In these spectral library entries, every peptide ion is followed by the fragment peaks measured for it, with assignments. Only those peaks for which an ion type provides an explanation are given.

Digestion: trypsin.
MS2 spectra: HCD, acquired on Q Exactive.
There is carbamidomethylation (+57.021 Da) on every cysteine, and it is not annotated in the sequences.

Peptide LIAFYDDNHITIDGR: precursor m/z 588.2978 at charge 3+
136.076 18 immonium Y
175.119 26 y1
199.181 100 a2
227.175 35 b2
232.140 56 y2
298.213 8 b3
347.167 12 y3
520.760 7 y9²⁺
561.301 32 y5
578.273 12 y10²⁺
651.289 6 y11-NH3²⁺
659.805 36 y11²⁺
674.384 20 y6
733.338 22 y12²⁺
757.371 9 b13-H2O²⁺
760.346 14 y13-NH3²⁺
768.858 61 y13²⁺
811.445 11 y7
925.494 7 y8
1155.535 11 y10
1318.607 9 y11
Conf.: near certain

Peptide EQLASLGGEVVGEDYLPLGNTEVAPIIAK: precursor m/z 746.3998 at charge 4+
218.150 14 y2
240.098 19 b2-H2O
244.093 11 int GGE
258.108 18 b2
268.166 10 int PLG
302.098 24 int GED
331.234 15 y3
353.181 28 b3-H2O
371.194 13 b3
382.209 13 int PLGN
424.218 19 b4-H2O
442.228 14 b4
444.210 10 int NTEV
465.162 14 int GEDY
483.259 10 int PLGNT
511.248 12 b5-H2O
541.371 47 y5
612.302 10 int PLGNTE
612.407 45 y6
624.336 18 b6-H2O
642.345 18 b6
652.883 34 y13-H2O²⁺
653.383 39 y13-H2O²⁺ M+1
661.888 91 y13²⁺
699.363 10 b7
711.477 65 y7
718.434 17 y14²⁺
738.379 13 b8-H2O
756.386 12 b8
840.514 48 y8
867.420 29 b9-H2O
885.429 70 b9
941.573 18 y9
966.492 25 b10-H2O
984.500 39 b10
1055.613 13 y10
1112.630 34 y11
1304.755 21 y13-H2O
1305.752 27 y13-NH3
1322.768 100 y13
Conf.: near certain

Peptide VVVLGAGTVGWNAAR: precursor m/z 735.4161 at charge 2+
143.118 5 int LG-CO
159.077 3 int GT
171.113 4 int LG
171.149 26 a2
175.119 13 y1
185.164 13 int VL-CO
199.144 79 b2
201.123 8 int TV
213.160 10 int VL
242.150 6 int LGA
246.156 3 y2
270.181 10 int VLG
298.212 60 b3
312.228 8 int VVL
341.218 7 int VLGA
369.249 8 int VVLG
383.303 6 a4
411.297 6 b4
431.236 7 y4
468.318 4 b5
511.361 3 a6
539.354 4 b6
577.809 3 y12-H2O²⁺
586.813 6 y12²⁺
617.317 10 y5
627.338 6 y13-H2O²⁺
674.337 45 y6
773.404 22 y7
853.515 9 b10
874.455 17 y8
931.474 55 y9
1002.511 26 y10
1041.523 7 y11-H2O
1059.532 100 y11
1154.598 3 y12-H2O
1172.618 38 y12
1271.687 18 y13
Conf.: near certain

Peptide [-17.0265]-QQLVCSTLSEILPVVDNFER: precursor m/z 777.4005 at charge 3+
169.134 7 int PV-CO
175.119 4 y1
197.129 5 int PV
199.071 2 int SE-H2O
212.103 1 a2
217.082 2 int SE
240.098 13 b2
248.070 2 int CS
260.108 1 int VC
296.197 1 int PVV
325.187 11 a3
330.166 3 int LSE
331.107 4 int CST-H2O
349.119 3 int CST
353.182 45 b3
411.224 3 int PVVD
424.256 11 a4
443.252 2 int LSEI
451.233 1 y3
452.250 21 b4
488.249 21 y8²⁺
544.790 3 y9²⁺
565.272 10 y4
612.282 8 b5
680.300 8 y5
779.369 15 y6
782.349 4 b7-H2O
878.438 6 y7
895.435 13 b8-H2O
913.443 3 b8
958.466 2 y8-NH3
975.490 100 y8
982.471 2 b9-H2O
1088.574 15 y9
1111.518 1 b10-H2O
1201.661 5 y10
1330.707 3 y11
1417.735 6 y12
1530.823 1 y13
Conf.: very likely

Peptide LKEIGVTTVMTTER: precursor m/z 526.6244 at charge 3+
175.120 18 y1
242.186 5 b2
304.161 4 y2
353.219 4 b3-H2O
371.230 8 b3
399.223 5 int EIGV
405.209 18 y3
412.747 8 b8-H2O²⁺
488.248 4 y4-H2O
506.257 56 y4
619.286 11 y5-H2O
637.297 100 y5
640.407 12 b6
736.365 26 y6
741.452 5 b7
824.493 13 b8-H2O
837.415 11 y7
842.497 14 b8
923.561 4 b9-H2O
938.466 4 y8
941.568 6 b9
Conf.: near certain